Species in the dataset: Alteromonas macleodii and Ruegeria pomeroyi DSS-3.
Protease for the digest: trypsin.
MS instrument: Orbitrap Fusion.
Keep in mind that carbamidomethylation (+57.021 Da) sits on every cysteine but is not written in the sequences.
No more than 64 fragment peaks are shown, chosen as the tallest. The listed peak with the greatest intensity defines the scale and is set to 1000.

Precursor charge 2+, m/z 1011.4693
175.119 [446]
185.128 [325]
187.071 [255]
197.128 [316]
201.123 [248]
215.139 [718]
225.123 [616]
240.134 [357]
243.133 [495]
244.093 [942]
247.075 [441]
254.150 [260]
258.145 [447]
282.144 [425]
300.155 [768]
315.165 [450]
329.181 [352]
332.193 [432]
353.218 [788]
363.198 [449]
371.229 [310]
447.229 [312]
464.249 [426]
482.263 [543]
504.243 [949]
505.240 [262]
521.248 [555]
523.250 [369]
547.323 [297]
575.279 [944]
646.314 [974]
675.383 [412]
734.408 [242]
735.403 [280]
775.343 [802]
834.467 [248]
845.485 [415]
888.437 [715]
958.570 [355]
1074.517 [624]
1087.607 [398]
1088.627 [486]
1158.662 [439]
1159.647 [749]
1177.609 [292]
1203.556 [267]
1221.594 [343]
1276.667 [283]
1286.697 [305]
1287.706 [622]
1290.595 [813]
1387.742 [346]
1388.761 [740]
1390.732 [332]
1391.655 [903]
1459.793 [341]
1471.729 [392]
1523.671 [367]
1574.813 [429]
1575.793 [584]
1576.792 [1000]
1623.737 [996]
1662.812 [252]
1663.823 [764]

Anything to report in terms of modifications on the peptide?
No, nothing to report.

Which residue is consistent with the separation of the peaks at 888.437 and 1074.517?
For a gap of 186.080, the match is tryptophan (W), with residue mass 186.079.

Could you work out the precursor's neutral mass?
The expression (m/z − 1.00728) × 2 evaluates to 2020.924 Da.

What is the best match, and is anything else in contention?
EIGVTMTSEWLEAAGDQGK
Match probability: 0.90

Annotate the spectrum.
215.139: a2, 225.123: b2-H2O, 240.134: internal-GVT-H2O, 243.133: b2, 244.093: internal-AGD, 258.145: internal-GVT, 282.144: b3-H2O, 300.155: b3, 315.165: y3-NH3, 332.193: y3, 371.229: internal-IGVT, 482.263: b5-H2O, 504.243: y5, 575.279: y6, 646.314: y7, 888.437: y9, 1074.517: y10, 1203.556: y11, 1290.595: y12, 1391.655: y13, 1623.737: y15

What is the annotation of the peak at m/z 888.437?
The peak at m/z 888.437 is y9: the last 9 residues (LEAAGDQGK), charge 1+.

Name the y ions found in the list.
y3, y5, y6, y7, y9, y10, y11, y12, y13 and y15.

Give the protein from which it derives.
Bacterial extracellular solute-binding protein, family 7 (SPO3665, Q5LM98, Ruegeria pomeroyi), residues 297 to 315.

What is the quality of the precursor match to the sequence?
Since the calculated m/z is 1011.4779, the error works out to -8.5 ppm.